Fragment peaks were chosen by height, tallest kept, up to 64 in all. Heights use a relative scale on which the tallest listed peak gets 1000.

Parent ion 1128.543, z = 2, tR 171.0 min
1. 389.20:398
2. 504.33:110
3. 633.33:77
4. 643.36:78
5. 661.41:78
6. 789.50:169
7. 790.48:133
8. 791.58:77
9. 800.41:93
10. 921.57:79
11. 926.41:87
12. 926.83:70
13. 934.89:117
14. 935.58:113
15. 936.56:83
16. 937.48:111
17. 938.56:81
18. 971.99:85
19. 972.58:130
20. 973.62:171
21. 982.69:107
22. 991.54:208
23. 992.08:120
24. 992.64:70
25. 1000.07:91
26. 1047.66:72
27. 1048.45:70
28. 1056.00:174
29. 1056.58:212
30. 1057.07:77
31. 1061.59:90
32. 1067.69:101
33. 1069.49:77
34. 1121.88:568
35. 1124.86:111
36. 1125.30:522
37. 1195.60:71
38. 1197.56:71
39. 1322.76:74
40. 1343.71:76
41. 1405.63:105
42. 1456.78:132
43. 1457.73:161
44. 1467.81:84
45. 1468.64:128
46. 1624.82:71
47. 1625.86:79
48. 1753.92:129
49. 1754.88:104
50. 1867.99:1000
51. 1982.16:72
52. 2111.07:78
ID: ALEILMENFQMFREDLEK
Confidence: near certain, 99%
Not ruled out: none in contention
PTMs: none
Molecular formula: C100H158N24O31S2
Theoretical neutral mass: 2255.0966 Da
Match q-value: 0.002
Source protein: AprA: adenylylsulfate reductase, alpha subunit (aprA, K0ND09)
Protein positions: 553-570
Residues the ladder does not order: A1-E3, I4-E7, N8-F9, L16-K18
Peak identities:
389.20: y3 +LEK
504.33: y4 +D
633.33: y5 +E
789.50: y6 +R
936.56: y7 +F
1067.69: y8 +M
1195.60: y9 +Q
1456.78: y11 +NF
971.99: y15 2+
800.41: b7
1061.59: b9 +NF
1467.81: b12 +QMF
1867.99: b15 +RED
643.36: a6

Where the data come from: Sample organism: Desulfobacula toluolica Tol2. Experimental condition: strain: Tol2; material: cells. Digestion enzyme: trypsin. Instrument used: Bruker Daltonics amaZon series. The fragment scans are low resolution (about ±0.5 m/z).